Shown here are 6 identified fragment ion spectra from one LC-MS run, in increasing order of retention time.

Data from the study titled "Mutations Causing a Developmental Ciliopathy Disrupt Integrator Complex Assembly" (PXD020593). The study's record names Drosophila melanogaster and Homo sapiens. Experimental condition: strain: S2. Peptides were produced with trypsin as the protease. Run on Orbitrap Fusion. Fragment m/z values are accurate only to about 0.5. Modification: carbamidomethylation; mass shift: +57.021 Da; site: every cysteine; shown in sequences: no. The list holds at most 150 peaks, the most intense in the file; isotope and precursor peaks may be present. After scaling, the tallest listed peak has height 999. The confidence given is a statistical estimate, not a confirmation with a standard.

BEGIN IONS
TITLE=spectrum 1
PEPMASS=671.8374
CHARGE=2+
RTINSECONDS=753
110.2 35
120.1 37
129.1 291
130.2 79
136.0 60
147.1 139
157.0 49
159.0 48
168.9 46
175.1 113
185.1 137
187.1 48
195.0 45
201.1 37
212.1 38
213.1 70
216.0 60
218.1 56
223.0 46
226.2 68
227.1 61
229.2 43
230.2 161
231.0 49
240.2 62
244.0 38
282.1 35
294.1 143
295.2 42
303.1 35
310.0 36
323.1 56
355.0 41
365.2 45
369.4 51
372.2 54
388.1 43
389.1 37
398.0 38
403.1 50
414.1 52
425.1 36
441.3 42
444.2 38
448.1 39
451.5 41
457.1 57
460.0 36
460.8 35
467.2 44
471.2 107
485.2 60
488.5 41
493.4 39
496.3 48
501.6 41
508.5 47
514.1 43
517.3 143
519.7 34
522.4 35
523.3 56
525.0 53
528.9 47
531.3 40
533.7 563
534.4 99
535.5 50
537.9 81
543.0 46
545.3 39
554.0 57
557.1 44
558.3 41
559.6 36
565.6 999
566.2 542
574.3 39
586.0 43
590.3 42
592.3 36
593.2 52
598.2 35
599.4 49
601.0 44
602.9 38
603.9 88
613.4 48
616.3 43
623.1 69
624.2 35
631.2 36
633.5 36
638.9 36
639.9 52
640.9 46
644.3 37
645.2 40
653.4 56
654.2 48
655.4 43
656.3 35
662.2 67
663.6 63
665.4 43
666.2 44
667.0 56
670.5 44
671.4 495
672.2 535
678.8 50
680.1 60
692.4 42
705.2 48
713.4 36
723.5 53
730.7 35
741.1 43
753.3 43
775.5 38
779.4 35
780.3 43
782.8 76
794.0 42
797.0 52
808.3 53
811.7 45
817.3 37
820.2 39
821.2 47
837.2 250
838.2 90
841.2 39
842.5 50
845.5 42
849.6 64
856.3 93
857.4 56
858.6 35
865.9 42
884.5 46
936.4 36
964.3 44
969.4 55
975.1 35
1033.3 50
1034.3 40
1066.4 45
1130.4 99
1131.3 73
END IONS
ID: VLPPQQSPSDM(+15.99)K 99%
Theoretical neutral mass: 1341.6599 Da
Fragment annotation:
129.1: y1-18
147.1: y1
185.1: a2
213.1: b2
294.1: y2
496.3: y4
517.3: b5-18 or y9^2+
565.6: y10^2+
593.2: y5
808.3: y7
936.4: y8
1130.4: y10
1131.3: y10 isotope

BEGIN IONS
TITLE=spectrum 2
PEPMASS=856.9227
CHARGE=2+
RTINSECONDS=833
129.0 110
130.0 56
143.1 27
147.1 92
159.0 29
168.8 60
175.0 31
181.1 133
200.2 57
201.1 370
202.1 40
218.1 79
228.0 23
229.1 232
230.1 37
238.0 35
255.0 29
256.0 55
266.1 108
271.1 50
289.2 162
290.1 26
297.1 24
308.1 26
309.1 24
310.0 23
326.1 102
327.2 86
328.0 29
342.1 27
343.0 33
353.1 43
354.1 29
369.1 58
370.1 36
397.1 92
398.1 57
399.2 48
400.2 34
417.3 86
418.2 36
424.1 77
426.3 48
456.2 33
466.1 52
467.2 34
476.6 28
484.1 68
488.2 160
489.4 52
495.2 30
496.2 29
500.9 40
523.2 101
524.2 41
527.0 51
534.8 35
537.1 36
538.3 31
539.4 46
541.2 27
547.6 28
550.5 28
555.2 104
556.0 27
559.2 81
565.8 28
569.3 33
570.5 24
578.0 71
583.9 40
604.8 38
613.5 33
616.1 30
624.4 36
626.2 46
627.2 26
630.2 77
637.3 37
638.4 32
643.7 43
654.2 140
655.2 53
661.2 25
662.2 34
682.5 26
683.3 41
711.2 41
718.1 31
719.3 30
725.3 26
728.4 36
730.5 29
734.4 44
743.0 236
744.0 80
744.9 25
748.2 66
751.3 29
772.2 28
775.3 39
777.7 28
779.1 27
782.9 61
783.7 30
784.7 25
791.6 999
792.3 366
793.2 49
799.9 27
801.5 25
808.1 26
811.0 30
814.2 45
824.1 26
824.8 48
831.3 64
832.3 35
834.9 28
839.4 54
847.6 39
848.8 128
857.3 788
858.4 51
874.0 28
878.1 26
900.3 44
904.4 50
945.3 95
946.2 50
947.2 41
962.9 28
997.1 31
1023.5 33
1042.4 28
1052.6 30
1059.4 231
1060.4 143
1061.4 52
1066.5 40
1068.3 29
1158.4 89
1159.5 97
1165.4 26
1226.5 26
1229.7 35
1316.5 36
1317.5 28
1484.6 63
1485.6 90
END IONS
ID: MPPASAVNNSNAAAQAAK 99%
Theoretical neutral mass: 1711.8312 Da
Fragment annotation:
129.0: y1-18
147.1: y1
201.1: a2
218.1: y2
229.1: b2
271.1: y3-18
289.2: y3
308.1: b3-18
326.1: b3
369.1: a4
397.1: b4
417.3: y4
456.2: a5
466.1: b5-18
484.1: b5
488.2: y5
489.4: y5 isotope
537.1: b6-18
541.2: y6-18
555.2: b6
556.0: b6 isotope
559.2: y6
630.2: y7
654.2: b7
655.2: b7 isotope
743.0: y16^2+
751.3: b8-17
791.6: y17^2+
831.3: y9
832.3: y9 isotope
945.3: y10
946.2: y10 isotope
1059.4: y11
1060.4: y11 isotope
1066.5: b11-17
1158.4: y12
1484.6: y16

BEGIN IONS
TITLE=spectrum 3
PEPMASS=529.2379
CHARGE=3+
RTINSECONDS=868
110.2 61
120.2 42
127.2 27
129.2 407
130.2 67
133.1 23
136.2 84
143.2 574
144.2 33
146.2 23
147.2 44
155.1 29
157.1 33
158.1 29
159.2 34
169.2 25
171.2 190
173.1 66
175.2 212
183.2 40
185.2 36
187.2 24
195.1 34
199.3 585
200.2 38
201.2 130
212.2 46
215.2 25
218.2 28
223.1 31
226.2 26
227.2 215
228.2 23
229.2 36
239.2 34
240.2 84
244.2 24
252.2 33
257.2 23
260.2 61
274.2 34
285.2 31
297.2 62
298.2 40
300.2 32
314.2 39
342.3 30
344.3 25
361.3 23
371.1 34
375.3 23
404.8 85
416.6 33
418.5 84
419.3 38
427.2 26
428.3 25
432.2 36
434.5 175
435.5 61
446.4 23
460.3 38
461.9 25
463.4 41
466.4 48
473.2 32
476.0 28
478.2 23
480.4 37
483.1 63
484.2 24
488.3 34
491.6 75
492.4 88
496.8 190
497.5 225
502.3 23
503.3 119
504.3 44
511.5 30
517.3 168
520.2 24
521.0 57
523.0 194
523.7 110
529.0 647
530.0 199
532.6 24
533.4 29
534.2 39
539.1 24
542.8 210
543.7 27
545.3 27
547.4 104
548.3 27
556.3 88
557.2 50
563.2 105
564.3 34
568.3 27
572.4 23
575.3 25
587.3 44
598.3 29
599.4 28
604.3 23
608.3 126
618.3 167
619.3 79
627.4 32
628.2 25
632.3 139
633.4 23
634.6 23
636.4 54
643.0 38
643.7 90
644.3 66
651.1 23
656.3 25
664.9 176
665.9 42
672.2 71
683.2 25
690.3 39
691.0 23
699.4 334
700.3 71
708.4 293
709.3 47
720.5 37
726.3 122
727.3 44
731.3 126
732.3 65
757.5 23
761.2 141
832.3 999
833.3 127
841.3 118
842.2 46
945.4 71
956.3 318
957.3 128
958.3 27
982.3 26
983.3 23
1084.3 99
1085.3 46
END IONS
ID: AVEAMKDDYECVR 99%
Theoretical neutral mass: 1584.6912 Da
Fragment annotation:
136.2: imm(Y)
143.2: a2
171.2: b2
175.2: y1
274.2: y2
300.2: b3
434.5: y3
435.5: y3 isotope
502.3: b5
503.3: b9-18^2+
542.8: y8^2+
563.2: y4
564.3: y4 isotope
608.3: y9^2+
643.7: y10^2+
699.4: y11-18^2+
708.4: y11^2+ or y5-18
726.3: y5
727.3: y5 isotope
841.3: y6
842.2: y6 isotope
956.3: y7
957.3: y7 isotope

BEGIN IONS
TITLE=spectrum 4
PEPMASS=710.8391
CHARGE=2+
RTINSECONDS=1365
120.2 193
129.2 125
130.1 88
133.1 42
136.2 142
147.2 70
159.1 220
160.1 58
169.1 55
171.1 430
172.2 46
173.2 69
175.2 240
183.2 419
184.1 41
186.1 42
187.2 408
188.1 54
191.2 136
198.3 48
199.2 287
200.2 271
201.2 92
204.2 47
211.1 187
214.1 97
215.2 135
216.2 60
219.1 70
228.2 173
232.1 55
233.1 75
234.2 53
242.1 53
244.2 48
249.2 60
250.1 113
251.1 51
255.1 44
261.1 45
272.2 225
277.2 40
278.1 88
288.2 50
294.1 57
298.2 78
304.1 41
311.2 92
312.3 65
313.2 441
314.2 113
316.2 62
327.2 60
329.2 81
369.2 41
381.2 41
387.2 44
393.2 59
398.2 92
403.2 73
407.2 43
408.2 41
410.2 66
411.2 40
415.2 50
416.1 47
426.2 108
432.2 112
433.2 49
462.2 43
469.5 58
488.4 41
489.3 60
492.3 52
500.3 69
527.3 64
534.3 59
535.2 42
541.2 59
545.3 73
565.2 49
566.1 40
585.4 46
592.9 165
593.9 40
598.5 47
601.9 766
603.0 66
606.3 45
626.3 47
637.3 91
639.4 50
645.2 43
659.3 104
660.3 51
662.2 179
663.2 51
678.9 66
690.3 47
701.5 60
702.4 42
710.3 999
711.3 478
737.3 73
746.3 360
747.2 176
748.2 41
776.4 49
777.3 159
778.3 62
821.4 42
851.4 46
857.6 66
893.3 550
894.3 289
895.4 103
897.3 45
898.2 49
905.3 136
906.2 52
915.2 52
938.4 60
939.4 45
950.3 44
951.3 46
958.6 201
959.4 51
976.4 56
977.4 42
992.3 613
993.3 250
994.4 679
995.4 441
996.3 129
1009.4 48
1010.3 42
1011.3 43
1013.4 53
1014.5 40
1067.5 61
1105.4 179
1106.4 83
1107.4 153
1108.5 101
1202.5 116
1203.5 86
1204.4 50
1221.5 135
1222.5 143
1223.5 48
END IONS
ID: FAPLSQDQMMPR 99%
Theoretical neutral mass: 1419.6639 Da
Fragment annotation:
175.2: y1
191.2: a2
219.1: b2
255.1: y2-17
272.2: y2
288.2: a3
298.2: b3-18
316.2: b3
403.2: y3
534.3: y4
601.9: y10^2+
626.3: b6-18
637.3: y11^2+
645.2: y5-17
662.2: y5
663.2: y5 isotope
777.3: y6
778.3: y6 isotope
905.3: y7
906.2: y7 isotope
992.3: y8
993.3: y8 isotope
1105.4: y9
1106.4: y9 isotope
1202.5: y10
1203.5: y10 isotope

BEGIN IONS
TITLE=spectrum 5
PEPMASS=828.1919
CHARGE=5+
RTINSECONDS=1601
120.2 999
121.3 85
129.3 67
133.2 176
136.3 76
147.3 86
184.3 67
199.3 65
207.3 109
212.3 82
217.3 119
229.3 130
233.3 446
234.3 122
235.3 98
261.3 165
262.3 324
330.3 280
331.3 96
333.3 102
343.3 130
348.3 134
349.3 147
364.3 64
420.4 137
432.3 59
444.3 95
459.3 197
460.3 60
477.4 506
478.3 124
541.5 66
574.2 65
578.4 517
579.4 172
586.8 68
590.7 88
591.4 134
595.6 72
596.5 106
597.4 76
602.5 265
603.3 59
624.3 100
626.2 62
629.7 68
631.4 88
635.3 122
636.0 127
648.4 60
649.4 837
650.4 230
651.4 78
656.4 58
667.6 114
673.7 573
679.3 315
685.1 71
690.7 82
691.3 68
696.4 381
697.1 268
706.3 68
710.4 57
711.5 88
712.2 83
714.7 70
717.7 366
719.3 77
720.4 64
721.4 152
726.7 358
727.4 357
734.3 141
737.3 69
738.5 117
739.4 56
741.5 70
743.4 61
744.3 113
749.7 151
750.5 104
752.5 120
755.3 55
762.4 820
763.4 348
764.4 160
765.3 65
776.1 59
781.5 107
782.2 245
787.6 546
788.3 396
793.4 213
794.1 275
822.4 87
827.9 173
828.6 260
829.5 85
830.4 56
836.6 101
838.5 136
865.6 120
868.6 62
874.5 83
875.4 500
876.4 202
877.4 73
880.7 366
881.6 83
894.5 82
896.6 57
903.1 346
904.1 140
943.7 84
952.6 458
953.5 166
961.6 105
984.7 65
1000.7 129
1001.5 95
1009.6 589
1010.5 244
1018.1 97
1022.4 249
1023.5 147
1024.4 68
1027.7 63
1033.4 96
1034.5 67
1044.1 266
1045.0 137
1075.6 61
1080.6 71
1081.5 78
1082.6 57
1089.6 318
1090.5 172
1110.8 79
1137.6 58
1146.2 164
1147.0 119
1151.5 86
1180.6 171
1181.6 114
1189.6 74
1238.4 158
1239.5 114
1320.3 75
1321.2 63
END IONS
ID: NNNTSKPSHTVDAHTAEVNCLSFNPYSEFILATGSADK 99%
Theoretical neutral mass: 4135.9182 Da
Fragment annotation:
120.2: imm(F)
129.3: y1-18
136.3: imm(Y)
147.3: y1
229.3: b2
262.3: y2
330.3: b6^2+
333.3: y3
343.3: b3
420.4: y4
444.3: b4
459.3: y5-18
477.4: y5
478.3: y5 isotope
541.5: b10^2+
578.4: y6
579.4: y6 isotope
631.4: y7-18 or a6
648.4: b12^2+
649.4: y7
650.4: y7 isotope
673.7: b19^3+
738.5: b7-18
752.5: b14^2+
762.4: y8
763.4: y8 isotope
838.5: b16^2+
875.4: y9
876.4: y9 isotope
880.7: b24^3+ or y16^2+
903.1: b17^2+
952.6: b18^2+
1009.6: b19^2+
1022.4: y10
1023.5: y10 isotope
1081.5: b10
1082.6: b10 isotope
1089.6: b20^2+
1146.2: b21^2+
1151.5: y11
1180.6: b11
1181.6: b11 isotope
1189.6: b22^2+
1320.3: b24^2+

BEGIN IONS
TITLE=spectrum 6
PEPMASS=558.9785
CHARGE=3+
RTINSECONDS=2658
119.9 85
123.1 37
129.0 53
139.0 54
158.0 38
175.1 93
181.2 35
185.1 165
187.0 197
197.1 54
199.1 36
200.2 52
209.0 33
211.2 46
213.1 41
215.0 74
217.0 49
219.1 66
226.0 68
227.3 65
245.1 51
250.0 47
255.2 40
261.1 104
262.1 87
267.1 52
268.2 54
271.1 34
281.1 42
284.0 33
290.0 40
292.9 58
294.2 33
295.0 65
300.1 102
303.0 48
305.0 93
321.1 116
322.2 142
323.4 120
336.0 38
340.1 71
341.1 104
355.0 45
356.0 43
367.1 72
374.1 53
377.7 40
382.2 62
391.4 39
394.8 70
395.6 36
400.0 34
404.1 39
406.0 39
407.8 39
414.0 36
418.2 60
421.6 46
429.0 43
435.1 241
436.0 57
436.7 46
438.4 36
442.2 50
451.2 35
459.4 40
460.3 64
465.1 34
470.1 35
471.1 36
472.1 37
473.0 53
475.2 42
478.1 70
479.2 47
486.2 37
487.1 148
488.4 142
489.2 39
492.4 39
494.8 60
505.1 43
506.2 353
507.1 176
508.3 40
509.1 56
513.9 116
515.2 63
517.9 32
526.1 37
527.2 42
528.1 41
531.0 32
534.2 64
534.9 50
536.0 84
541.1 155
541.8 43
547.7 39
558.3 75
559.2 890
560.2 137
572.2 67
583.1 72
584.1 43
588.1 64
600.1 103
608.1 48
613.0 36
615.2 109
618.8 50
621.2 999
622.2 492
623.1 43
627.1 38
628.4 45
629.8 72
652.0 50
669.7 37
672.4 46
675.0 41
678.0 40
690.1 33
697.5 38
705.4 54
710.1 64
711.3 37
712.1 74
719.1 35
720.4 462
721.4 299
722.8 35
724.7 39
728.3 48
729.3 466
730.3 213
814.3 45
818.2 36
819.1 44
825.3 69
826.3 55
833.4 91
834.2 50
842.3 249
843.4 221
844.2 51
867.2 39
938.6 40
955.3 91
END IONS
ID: NPQFLELLVDALFR 99%
Theoretical neutral mass: 1673.9141 Da
Fragment annotation:
119.9: imm(F)
175.1: y1
305.0: y2-17
322.2: y2
340.1: b3
435.1: y3
436.0: y3 isotope
487.1: b4
506.2: y4
600.1: b5
621.2: y5
622.2: y5 isotope
720.4: y6
729.3: b6
730.3: b6 isotope
833.4: y7
842.3: b7
955.3: b8